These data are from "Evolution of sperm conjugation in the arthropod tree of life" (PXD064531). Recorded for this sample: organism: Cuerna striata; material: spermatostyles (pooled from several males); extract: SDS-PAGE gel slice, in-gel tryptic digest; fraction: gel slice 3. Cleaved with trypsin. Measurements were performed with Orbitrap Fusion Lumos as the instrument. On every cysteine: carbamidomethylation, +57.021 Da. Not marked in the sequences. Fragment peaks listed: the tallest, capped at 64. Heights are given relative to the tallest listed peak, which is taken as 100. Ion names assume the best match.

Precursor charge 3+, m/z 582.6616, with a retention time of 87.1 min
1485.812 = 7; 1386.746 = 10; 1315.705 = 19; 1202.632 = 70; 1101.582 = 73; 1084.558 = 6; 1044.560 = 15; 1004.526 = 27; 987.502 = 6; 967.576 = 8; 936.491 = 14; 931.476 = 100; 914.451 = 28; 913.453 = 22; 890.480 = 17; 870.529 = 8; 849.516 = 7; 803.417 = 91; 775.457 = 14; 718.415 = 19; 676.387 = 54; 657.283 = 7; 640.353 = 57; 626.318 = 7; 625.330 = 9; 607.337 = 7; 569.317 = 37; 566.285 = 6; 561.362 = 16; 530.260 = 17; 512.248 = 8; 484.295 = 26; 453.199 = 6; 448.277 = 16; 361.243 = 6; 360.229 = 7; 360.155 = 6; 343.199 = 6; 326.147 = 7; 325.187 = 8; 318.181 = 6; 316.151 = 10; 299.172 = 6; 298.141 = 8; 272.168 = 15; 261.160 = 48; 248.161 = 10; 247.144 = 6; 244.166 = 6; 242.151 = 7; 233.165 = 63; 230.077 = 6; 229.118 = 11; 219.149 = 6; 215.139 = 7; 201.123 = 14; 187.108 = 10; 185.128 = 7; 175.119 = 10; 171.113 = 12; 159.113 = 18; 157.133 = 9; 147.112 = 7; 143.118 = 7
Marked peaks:
143.118	internal VA-CO
157.133	internal AL-CO
171.113	internal VA
175.119	y_1
185.128	internal AL
215.139	internal LT
219.149	internal FV-CO
233.165	a_2
242.151	internal IQ
247.144	internal FV
261.160	b_2
299.172	internal GIQ
318.181	internal FVA
343.199	internal ALTG
360.229	b_3
569.317	y_5
640.353	y_6
803.417	y_7
914.451	y_8-NH3
931.476	y_8
1044.560	y_9
1084.558	y_10-NH3
1101.582	y_10
1202.632	y_11
1315.705	y_12
1386.746	y_13
1485.812	y_14
Interpretation: LFVALTGIQYAGSHLR (near certain)
Chemical formula: C81H128N22O21
Error: +0.3 ppm
Intensity explained: 61%
Backbone bonds with an ion: 11 of 15
From protein: Very long-chain specific acyl-CoA dehydrogenase, mitochondrial (g.19070, A0A1B6G2Y9)
Location: 455-470
Residues whose order the peaks leave open: L1-F2, G12-L15